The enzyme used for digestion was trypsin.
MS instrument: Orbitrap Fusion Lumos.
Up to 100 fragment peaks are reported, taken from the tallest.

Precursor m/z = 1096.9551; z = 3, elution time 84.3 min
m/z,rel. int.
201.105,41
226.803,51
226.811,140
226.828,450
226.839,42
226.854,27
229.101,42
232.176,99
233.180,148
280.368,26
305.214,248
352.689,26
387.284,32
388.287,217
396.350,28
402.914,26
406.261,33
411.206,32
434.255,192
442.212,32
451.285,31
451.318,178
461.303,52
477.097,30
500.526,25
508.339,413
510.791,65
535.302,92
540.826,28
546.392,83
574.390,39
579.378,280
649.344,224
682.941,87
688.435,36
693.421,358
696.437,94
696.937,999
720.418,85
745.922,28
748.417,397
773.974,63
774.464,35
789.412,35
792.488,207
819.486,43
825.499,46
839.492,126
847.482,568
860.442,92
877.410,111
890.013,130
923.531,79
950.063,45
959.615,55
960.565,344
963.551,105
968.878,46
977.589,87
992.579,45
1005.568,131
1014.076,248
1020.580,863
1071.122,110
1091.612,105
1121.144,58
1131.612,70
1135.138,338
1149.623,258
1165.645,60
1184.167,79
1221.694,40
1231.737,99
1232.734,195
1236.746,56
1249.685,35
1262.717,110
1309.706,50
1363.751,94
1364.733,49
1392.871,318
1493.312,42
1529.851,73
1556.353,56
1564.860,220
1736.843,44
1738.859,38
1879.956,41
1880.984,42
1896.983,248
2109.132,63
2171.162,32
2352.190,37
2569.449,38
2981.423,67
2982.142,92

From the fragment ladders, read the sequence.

Precursor record: m/z 1096.9551 | charge 3+ | neutral mass 3287.843 Da.

y series | from C-terminus | start H2O + H+ (19.018):
y1 451.318: +432.300 = K(+304.21)
y2 508.339: +57.021 = G
y3 579.378: +71.039 = A
y4 693.421: +114.043 = N
y5 792.488: +99.067 = V
y6 923.531: +131.043 = M
y7 1020.580: +97.049 = P
y8 1149.623: +129.043 = E
y9 1262.717: +113.094 = L/I
y10 1363.751: +101.034 = T
y(n) 1896.983: +533.232 = residues not identified by this step
End of the y ladder to MH+: 1391.87 = residues not identified by this step

Stepping through the b ions from the N-terminus, beginning from a proton (1.007):
b1 434.255: +433.248 = E with the terminal +304.21
b2 535.302: +101.047 = T
b3 649.344: +114.042 = N
b4 748.417: +99.073 = V
b5 847.482: +99.065 = V
b6 960.565: +113.083 = L/I
b7 1392.871: +432.306 = K(+304.21)

These steps get as far as (+304.21)-ETNVVLK(+304.21)(533.232 Da)TLEPMVNAGK(+304.21), leaving the gaps open. I and L are not distinguished.

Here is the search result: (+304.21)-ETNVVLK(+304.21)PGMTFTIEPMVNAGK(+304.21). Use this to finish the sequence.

Gap 533.232 -> PGMTF (533.231)
The whole peptide comes to 3287.844 Da, against 3287.843 measured.

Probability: 99%
Peak labels:
mz,ion
201.105,internal PM-28
229.101,internal PM
305.214,tag ion
406.261,a(1)
434.255,b(1)
442.212,internal PMVN
451.318,y(1)
508.339,y(2)
510.791,y(7)^2
535.302,b(2)
546.392,internal LK(+304.21)
579.378,y(3)
649.344,b(3)
693.421,y(4)
696.937,b(7)^2
720.418,a(4)
748.417,b(4)
773.974,b(9)^2
792.488,y(5)
819.486,a(5)
839.492,b(10)^2
847.482,b(5)
890.013,b(11)^2
923.531,y(6)
960.565,b(6)
963.551,b(12)^2
1005.568,b(13)-17^2
1014.076,b(13)^2
1020.580,y(7)
1131.612,y(8)-18
1135.138,b(15)^2
1149.623,y(8)
1221.694,y(17)^2
1262.717,y(9)
1363.751,y(10)
1392.871,b(7)
1879.956,y(15)-17
1896.983,y(15)